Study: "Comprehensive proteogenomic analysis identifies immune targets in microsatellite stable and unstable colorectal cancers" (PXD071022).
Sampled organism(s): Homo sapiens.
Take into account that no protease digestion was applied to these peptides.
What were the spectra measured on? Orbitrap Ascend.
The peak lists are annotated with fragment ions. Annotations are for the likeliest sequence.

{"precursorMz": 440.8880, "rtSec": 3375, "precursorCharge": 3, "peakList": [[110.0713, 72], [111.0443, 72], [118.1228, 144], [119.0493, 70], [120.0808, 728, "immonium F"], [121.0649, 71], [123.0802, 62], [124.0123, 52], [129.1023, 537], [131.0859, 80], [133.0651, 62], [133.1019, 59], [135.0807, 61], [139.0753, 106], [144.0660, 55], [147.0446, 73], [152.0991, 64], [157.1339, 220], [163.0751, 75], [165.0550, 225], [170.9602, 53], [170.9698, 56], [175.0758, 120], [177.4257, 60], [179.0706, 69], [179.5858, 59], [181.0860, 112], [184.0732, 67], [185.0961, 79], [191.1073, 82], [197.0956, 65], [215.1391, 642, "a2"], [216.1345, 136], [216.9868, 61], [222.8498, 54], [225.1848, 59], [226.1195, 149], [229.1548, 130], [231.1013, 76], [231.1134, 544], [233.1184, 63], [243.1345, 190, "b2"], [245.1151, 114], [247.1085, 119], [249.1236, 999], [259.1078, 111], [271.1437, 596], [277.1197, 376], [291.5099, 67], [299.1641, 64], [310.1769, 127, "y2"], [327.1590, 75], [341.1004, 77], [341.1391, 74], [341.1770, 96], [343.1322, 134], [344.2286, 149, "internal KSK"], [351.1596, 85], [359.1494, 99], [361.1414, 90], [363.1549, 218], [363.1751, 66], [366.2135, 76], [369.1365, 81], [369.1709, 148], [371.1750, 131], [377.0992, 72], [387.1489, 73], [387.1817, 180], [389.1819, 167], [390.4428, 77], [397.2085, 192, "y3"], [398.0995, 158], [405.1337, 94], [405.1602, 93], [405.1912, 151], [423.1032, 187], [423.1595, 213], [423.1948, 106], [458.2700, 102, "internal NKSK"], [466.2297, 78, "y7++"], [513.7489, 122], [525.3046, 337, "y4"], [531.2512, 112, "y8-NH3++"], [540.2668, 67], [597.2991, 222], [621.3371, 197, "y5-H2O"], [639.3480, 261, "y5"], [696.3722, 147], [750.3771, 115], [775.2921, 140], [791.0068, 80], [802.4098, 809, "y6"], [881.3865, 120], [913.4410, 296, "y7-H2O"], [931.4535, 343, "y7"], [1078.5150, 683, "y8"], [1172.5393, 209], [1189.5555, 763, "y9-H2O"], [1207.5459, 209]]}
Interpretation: IEFEYNKSKY, almost certain
Molecular formula: C62H89N13O19 | Precursor error: +1.8 ppm | Intensity explained: 35% | Backbone bonds with an ion: 7 of 9 | Order not shown by the fragments: I1-E2, K9-Y10